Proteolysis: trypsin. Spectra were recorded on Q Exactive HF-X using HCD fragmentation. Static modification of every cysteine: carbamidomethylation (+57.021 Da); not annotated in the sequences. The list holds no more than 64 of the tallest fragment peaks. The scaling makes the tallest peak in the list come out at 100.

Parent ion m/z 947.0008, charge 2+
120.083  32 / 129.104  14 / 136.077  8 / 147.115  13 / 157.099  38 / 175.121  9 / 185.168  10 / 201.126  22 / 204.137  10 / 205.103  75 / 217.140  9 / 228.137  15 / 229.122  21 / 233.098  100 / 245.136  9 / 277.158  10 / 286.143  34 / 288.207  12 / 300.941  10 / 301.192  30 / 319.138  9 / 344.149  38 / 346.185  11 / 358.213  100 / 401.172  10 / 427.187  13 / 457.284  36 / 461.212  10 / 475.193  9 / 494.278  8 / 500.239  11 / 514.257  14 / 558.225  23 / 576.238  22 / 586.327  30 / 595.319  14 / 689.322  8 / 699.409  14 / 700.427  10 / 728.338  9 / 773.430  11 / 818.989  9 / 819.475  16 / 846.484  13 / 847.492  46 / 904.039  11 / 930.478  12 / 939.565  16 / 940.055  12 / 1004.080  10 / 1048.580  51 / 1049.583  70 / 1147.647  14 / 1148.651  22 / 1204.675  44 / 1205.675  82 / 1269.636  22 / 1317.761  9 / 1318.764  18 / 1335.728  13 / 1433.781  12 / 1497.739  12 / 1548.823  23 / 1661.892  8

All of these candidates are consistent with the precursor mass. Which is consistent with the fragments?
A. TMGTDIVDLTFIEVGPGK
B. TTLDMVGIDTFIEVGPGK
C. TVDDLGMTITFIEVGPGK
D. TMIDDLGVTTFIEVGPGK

Pick D, TMIDDLGVTTFIEVGPGK.

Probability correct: 0.99
Peak labels:
147.115 → y1
204.137 → y2
301.192 → y3
358.213 → y4
457.284 → y5
586.327 → y6
699.409 → y7
846.484 → y8
1048.580 → y10
1147.647 → y11
1204.675 → y12
1317.761 → y13
233.098 → b2
346.185 → b3
461.212 → b4
576.238 → b5
689.322 → b6
129.104 → y1-H2O
558.225 → b5-H2O
728.338 → b7-H2O
205.103 → a2
157.099 → int. GV
201.126 → int. VT
217.140 → int. MI-CO
229.122 → int. ID
245.136 → int. MI
286.143 → int. DLG
344.149 → int. IDD
401.172 → int. DDLG
475.193 → int. MIDD
120.083 → F immonium